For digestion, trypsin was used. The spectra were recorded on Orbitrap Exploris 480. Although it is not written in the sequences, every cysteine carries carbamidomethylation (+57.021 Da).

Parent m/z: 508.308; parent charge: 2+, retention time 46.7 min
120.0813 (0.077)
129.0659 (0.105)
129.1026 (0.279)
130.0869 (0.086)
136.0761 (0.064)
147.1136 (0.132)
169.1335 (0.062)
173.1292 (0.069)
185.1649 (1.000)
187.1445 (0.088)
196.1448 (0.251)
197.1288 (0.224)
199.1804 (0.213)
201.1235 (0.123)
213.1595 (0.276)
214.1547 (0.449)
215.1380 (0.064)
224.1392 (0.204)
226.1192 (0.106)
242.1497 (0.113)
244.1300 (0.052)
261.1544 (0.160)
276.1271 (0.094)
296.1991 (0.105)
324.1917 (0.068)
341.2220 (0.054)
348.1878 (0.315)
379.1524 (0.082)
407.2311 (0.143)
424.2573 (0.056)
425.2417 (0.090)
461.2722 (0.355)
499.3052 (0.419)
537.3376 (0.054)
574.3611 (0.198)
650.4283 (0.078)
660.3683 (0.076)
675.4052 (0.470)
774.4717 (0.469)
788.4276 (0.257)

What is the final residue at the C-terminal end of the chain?
Lysine, i.e. K.

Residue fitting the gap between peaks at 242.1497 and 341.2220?
gap=99.0723; residue=valine (V); residue mass=99.0684

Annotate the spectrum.
147.11 → y1 +K
261.15 → y2 +N
348.19 → y3 +S
461.27 → y4 +L
574.36 → y5 +I
675.41 → y6 +T
774.47 → y7 +V
242.15 → b2 +QI
341.22 → b3 +V
129.10 → y1-H2O
130.09 → y1-NH3
244.13 → y2-NH3
224.14 → b2-H2O
324.19 → b3-NH3
424.26 → b4-H2O
425.24 → b4-NH3
537.34 → b5-H2O
650.43 → b6-H2O
214.15 → a2
499.31 → p-H2O++
173.13 → int. VT-CO
185.16 → int. IV-CO
187.14 → int. TI-CO
197.13 → int. TI-H2O
201.12 → int. VT
213.16 → int. IV
215.14 → int. TI

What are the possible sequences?
1. QIVTILSNK | 99%

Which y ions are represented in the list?
y1, y2, y3, y4, y5, y6 and y7.

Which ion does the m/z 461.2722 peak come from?
The signal at m/z 461.2722 corresponds to y4, namely the last 4 residues (LSNK), charge 1+.